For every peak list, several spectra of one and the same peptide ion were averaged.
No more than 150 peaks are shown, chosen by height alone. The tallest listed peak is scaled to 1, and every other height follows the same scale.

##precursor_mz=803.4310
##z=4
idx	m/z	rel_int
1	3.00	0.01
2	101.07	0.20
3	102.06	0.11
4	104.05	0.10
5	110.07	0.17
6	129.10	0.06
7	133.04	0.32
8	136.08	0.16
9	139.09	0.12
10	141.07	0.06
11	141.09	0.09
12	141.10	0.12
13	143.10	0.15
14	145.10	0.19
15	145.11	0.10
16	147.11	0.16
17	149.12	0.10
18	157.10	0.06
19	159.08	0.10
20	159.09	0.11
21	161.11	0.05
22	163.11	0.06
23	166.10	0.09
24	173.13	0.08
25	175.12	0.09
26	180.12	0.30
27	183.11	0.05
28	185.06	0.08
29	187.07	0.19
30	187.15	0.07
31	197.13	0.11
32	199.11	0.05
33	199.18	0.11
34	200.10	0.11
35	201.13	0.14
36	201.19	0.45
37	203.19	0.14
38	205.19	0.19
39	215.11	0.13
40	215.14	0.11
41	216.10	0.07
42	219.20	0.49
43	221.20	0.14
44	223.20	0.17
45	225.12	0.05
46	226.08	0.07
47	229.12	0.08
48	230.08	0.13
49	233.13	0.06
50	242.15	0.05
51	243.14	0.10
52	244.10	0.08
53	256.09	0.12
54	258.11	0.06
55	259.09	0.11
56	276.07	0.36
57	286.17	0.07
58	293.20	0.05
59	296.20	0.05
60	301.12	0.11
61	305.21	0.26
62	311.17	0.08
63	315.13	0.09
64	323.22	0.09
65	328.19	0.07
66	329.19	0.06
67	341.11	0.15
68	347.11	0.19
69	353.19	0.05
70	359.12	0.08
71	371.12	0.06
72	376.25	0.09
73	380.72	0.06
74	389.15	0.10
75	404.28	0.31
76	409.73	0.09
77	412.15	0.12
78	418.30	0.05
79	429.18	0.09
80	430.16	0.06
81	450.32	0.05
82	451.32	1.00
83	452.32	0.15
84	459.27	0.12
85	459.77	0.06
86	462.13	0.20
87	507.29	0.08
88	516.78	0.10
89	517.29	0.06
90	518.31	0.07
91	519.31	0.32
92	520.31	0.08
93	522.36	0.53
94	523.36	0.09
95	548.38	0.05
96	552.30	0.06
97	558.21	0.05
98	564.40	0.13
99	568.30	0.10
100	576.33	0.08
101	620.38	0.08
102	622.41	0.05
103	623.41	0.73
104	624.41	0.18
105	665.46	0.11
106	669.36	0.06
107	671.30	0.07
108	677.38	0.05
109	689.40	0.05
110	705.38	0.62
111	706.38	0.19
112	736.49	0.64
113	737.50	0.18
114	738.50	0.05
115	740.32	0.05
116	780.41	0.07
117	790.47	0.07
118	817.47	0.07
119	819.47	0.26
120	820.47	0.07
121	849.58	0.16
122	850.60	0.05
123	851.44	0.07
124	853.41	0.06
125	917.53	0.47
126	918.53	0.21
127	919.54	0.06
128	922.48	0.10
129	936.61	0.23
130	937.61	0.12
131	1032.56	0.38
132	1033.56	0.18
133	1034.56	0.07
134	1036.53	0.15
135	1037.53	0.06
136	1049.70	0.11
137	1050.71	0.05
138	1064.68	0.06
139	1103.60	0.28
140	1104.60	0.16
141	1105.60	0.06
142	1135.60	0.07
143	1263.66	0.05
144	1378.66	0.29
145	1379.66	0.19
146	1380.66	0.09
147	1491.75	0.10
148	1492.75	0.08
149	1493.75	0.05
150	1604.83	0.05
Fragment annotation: 101.07 -> Q immonium, 102.06 -> E immonium, 133.04 -> C(cam) immonium, 301.12 -> int NDA, 305.21 -> whole tag, 311.17 -> int QLS-H2O, 315.13 -> int DAQ, 328.19 -> int LVD, 329.19 -> int QLS, 341.11 -> int END-H2O, 347.11 -> int DAC[+57.0215], 359.12 -> int END, 389.15 -> int C[+57.0215]DL, 404.28 -> b1, 429.18 -> int NDAQ, 430.16 -> int ENDA, 451.32 -> y1, 452.32 -> y1 iso1, 462.13 -> int DAC[+57.0215]D, 519.31 -> b2, 520.31 -> b2 iso1, 522.36 -> y2, 523.36 -> y2 iso1, 576.33 -> b3, 623.41 -> y3, 624.41 -> y3 iso1, 677.38 -> a4, 705.38 -> b4, 706.38 -> b4 iso1, 736.49 -> y4, 737.50 -> y4 iso1, 738.50 -> y4 iso2, 849.58 -> y5, 917.53 -> b6, 918.53 -> b6 iso1, 919.54 -> b6 iso2, 936.61 -> y6, 937.61 -> y6 iso1, 1032.56 -> b7, 1033.56 -> b7 iso1, 1034.56 -> b7 iso2, 1049.70 -> y7, 1050.71 -> y7 iso1, 1103.60 -> b8, 1104.60 -> b8 iso1, 1105.60 -> b8 iso2, 1378.66 -> b10, 1379.66 -> b10 iso1, 1380.66 -> b10 iso2, 1491.75 -> b11, 1492.75 -> b11 iso1, 1493.75 -> b11 iso2, 1604.83 -> b12
Matches:
* [+304.2054]-VN[+0.9840]GELVDAC[+57.0215]DLIENDAQLSIITAK[+304.2054] - 99%
Mods: an iTRAQ 8-plex tag on the N-terminus, deamidation on N2, carbamidomethylation on C9 and an iTRAQ 8-plex tag on K24; Calculated monoisotopic mass: 3209.6951 Da; Protein: Threonine--tRNA ligase (thrS, P0A8M3); Location: 40-63; Order taken from the database: L5-V6, C9-D10, E13-Q17

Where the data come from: The sample comes from Escherichia coli. Fragmentation was done with HCD.